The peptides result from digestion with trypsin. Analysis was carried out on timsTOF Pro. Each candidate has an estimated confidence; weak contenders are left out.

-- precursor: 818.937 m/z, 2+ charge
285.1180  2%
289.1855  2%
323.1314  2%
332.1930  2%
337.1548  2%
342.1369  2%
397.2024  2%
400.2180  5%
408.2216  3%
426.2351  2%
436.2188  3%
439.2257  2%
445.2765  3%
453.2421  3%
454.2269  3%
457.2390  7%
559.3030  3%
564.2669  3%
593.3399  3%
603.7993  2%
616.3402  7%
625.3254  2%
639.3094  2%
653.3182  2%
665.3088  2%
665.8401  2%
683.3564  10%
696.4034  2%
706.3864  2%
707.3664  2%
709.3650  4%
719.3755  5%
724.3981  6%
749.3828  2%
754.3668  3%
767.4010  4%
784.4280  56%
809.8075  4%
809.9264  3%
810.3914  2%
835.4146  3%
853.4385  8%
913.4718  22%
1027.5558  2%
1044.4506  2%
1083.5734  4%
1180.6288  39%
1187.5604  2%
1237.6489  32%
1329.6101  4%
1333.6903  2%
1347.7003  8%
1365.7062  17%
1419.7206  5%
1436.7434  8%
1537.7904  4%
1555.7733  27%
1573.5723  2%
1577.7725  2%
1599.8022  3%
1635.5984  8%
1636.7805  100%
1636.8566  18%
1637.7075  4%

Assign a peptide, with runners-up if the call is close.
1) VTAQGPGLEPAGNIANK, probability 0.99

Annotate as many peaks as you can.
y3 (332.1930) | b4 (400.2180) | b5-H2O (439.2257) | y4 (445.2765) | internal PAGNI (453.2421) | b5 (457.2390) | y6 (616.3402) | y14²⁺ (683.3564) | a8 (696.4034) | b8-H2O (706.3864) | b8-NH3 (707.3664) | b8 (724.3981) | y8-NH3 (767.4010) | y8 (784.4280) | prec-H2O²⁺ (809.9264) | b9 (853.4385) | y9 (913.4718) | y11 (1083.5734) | y12 (1180.6288) | y13 (1237.6489) | y14-H2O (1347.7003) | y14 (1365.7062) | y15-NH3 (1419.7206) | y15 (1436.7434) | y16 (1537.7904) | prec (1636.8566)